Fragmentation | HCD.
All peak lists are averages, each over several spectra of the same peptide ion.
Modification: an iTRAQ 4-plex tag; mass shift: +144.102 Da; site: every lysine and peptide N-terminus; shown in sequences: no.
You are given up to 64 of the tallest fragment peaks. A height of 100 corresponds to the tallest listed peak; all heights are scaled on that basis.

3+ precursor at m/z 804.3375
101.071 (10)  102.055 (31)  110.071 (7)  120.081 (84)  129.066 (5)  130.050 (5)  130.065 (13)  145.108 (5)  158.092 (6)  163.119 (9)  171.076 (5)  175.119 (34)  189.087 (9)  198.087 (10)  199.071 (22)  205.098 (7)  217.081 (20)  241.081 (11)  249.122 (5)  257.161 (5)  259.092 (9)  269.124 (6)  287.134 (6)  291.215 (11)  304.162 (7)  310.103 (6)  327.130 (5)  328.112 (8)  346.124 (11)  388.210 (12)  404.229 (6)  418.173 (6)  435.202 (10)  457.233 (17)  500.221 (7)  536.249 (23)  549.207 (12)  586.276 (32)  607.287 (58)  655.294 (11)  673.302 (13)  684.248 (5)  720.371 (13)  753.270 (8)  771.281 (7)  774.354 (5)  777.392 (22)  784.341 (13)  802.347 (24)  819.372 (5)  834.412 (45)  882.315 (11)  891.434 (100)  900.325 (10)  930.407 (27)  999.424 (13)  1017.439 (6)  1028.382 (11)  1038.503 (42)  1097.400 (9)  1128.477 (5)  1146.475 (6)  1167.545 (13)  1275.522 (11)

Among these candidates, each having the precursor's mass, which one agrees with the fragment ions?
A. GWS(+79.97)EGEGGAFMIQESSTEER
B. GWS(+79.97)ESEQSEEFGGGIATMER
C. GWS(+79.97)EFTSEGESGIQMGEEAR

B, which is GWS(+79.97)ESEQSEEFGGGIATMER. b and y ions with a match: 4 for A, 16 for B and 3 for C.

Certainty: very high
Interpreted peaks: 175.12 [y1] | 304.16 [y2] | 435.20 [y3] | 536.25 [y4] | 607.29 [y5] | 720.37 [y6] | 777.39 [y7] | 834.41 [y8] | 891.43 [y9] | 1038.50 [y10] | 1167.55 [y11] | 388.21 [b2] | 684.25 [b4] | 771.28 [b5] | 900.33 [b6] | 1028.38 [b7] | 158.09 [y1-NH3] | 287.13 [y2-NH3] | 418.17 [y3-NH3] | 457.23 [b3-H3PO4] | 586.28 [b4-H3PO4] | 673.30 [b5-H3PO4] | 753.27 [b5-H2O] | 802.35 [b6-H3PO4] | 882.32 [b6-H2O] | 930.41 [b7-H3PO4] | 1017.44 [b8-H3PO4] | 1097.40 [b8-H2O] | 1146.48 [b9-H3PO4] | 1275.52 [b10-H3PO4] | 189.09 [internal ES-CO] | 199.07 [internal ES-H2O] | 205.10 [internal FG] | 217.08 [internal ES] | 241.08 [internal EE-H2O] | 259.09 [internal EE] | 328.11 [internal ESE-H2O] | 346.12 [internal ESE] | 101.07 [immonium Q] | 102.06 [immonium E] | 120.08 [immonium F] | 145.11 [whole tag]